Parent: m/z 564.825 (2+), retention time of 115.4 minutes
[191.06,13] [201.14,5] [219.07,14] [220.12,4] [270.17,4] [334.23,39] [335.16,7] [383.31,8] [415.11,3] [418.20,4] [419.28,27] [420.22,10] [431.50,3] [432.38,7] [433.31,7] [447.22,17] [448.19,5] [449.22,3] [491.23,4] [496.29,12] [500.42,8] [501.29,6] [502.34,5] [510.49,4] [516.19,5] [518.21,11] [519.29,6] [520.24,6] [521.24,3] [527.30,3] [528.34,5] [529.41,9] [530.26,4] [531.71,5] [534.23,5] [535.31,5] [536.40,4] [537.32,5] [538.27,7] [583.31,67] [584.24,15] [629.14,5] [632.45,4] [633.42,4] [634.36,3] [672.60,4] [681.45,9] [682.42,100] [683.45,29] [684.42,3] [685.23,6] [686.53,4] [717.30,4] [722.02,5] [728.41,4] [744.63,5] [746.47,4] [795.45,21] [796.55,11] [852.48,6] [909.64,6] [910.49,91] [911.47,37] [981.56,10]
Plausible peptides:
  FADIVSILDK[+8.0142] [confident, 99%]
Modifications: a heavy SILAC label on K10; Monoisotopic mass: 1127.6318 Da; Precursor neutral mass: 1127.635 Da
What each peak is:
mz,ion
191.06,a2
201.14,b2-H2O
219.07,b2
270.17,y2
334.23,b3
383.31,y3
419.28,a4
447.22,b4
448.19,b4 13C
491.23,y9^2+
496.29,y4
528.34,b5-H2O
583.31,y5
584.24,y5 13C
633.42,b6
682.42,y6
683.45,y6 13C
728.41,b7-H2O
746.47,b7
795.45,y7
796.55,y7 13C
910.49,y8
911.47,y8 13C
981.56,y9

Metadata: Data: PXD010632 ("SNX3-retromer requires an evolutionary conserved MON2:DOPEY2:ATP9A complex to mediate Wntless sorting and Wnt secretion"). This sample is of Homo sapiens origin. Recorded for this sample: strain: RPE-1; material: cell lysate; extract: GFP nanotrap immunoprecipitation; silac channels: GFP (light), GFP-SNX3 (medium), GFP-SNX12 (heavy). The digestion used trypsin. Acquired on LTQ Orbitrap Velos with CID. The fragment scans are low resolution (about ±0.5 m/z).